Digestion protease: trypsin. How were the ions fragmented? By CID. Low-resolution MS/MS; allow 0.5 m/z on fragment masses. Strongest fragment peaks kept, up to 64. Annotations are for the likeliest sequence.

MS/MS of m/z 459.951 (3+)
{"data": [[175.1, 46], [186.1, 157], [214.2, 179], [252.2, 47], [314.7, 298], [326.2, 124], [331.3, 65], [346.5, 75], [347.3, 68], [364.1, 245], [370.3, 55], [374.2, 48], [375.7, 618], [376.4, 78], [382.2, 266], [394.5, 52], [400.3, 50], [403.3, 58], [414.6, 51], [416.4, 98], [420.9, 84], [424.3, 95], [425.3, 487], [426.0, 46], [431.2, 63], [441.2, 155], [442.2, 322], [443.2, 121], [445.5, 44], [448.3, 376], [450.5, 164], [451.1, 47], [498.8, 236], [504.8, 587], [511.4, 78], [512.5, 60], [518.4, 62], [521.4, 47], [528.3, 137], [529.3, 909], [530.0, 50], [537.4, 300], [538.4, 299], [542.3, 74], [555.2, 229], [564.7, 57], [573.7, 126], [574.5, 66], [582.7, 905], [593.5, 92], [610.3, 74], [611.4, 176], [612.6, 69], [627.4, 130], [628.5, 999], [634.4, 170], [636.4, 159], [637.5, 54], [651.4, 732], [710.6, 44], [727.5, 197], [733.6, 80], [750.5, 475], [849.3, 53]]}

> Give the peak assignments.
mz,ion
382.2,y3 +LNK[Label:13C(6)15N(2)]
529.3,y4 +F
628.5,y5 +V
314.7,y5^2+
727.5,y6 +V
420.9,y7^2+ +L
504.8,y9^2+ +PA
582.7,y11^2+ +GV
214.2,b2 +NV
370.3,b4 +GV
651.4,b7 +PAL
326.2,b7^2+
750.5,b8 +V
375.7,b8^2+
425.3,b9^2+ +V
498.8,b10^2+ +F
555.2,b11^2+ +L
252.2,y2-NH3
511.4,y4-H2O
611.4,y5-NH3
634.4,b7-NH3
416.4,b9-H2O^2+

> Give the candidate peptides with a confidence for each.
NVGVPALVVFLNK[Label:13C(6)15N(2)] (high)

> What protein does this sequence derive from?
Elongation factor Tu (tuf, A6QEK0), residues 125 to 137.

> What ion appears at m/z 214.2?
m/z 214.2 is due to b2, that is, the first 2 residues (NV), charge 1+.